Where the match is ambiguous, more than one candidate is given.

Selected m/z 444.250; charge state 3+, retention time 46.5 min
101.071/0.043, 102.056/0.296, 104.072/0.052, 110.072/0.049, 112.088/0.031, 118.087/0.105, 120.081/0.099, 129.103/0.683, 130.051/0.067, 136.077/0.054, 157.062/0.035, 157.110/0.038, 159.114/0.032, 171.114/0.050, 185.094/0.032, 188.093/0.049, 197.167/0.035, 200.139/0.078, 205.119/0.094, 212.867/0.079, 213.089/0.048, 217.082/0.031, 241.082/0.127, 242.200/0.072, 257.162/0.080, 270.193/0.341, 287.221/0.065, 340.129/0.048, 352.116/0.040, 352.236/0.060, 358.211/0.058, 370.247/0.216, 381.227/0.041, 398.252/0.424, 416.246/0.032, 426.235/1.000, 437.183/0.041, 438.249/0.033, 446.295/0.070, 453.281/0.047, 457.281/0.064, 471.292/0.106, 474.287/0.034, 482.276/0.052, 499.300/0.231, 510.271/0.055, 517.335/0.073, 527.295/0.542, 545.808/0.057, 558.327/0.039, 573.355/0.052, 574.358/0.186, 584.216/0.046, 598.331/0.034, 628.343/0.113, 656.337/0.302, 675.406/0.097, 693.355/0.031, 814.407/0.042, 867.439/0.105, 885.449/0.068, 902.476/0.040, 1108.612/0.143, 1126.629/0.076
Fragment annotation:
y1 +V	118.087
y2 +S	205.119
y4 +KI	446.295
y5 +A	517.335
y6 +G	574.358
y7 +T	675.406
b2 +RL	270.193
b3 +Q	398.252
b4 +E	527.295
b5 +E	656.337
b7 +TG	814.407
b8 +A	885.449
b10 +KI	1126.629
b3-NH3	381.227
b4-NH3	510.271
b8-H2O	867.439
b10-H2O	1108.612
b11-H2O++	598.331
a2	242.200
a4	499.300
a5	628.343
p-H2O+++	438.249
internal GAK	257.162
internal TGAK	358.211
internal GAKI	370.247
immonium Q	101.071
immonium E	102.056
immonium R-NH3	112.088
Interpretation: RLQEETGAKISV (secure)
Modified residues: none; Theoretical neutral mass: 1329.7252 Da; Matched intensity: 53%; Cleavages seen: 9 of 11; Species: Homo sapiens; Precursor neutral mass: 1329.728 Da; Order taken from the database: R1-L2, K9-I10

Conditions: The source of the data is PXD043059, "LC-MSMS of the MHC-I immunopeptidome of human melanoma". Source species: Homo sapiens. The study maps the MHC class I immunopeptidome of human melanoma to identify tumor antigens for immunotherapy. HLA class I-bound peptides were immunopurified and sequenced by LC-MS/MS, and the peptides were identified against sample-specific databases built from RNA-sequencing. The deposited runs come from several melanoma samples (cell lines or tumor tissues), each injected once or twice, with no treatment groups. Sample conditions: extract: MHC class I immunoprecipitated peptides. Measurement was carried out with no protease digestion. Acquisition instrument: orbitrap.